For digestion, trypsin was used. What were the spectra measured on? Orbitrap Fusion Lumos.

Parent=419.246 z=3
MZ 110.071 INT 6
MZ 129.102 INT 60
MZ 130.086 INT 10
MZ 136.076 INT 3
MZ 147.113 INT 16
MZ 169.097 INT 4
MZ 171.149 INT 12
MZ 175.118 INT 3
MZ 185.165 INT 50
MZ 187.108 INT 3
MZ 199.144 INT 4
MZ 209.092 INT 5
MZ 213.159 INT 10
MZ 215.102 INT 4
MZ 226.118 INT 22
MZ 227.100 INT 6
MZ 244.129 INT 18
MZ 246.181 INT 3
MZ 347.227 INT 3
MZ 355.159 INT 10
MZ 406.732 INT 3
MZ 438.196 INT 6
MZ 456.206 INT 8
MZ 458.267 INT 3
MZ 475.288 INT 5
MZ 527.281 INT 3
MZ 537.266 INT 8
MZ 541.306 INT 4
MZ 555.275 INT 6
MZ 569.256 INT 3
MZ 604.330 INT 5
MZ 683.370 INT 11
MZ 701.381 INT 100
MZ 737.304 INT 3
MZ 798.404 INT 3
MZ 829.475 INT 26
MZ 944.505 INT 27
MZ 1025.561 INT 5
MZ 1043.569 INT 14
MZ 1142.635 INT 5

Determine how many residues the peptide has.
Its length is 11 residues.

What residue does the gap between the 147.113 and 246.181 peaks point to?
Here the gap is 99.068, a match for valine (V) with its residue mass of 99.068.

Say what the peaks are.
147.113  y1 +K
246.181  y2 +V
347.227  y3 +T
475.288  y4 +Q
604.330  y5 +E
701.381  y6 +P
829.475  y7 +K
944.505  y8 +D
1043.569  y9 +V
1142.635  y10 +V
213.159  b2 +LV
129.102  y1-H2O
130.086  y1-NH3
683.370  y6-H2O
406.732  y7-NH3(2+)
1025.561  y9-H2O
185.165  a2
171.149  int. VV-CO
187.108  int. VD-CO
199.144  int. VV
209.092  int. PE-H2O
215.102  int. VD
227.100  int. PE
244.129  int. DK
355.159  int. PEQ
456.206  int. PEQT
555.275  int. PEQTV

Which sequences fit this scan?
1. LVVDKPEQTVK (99%)

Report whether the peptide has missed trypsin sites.
No, none.

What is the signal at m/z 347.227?
Identity of m/z 347.227: y3 - the last 3 residues (TVK), charge 1+.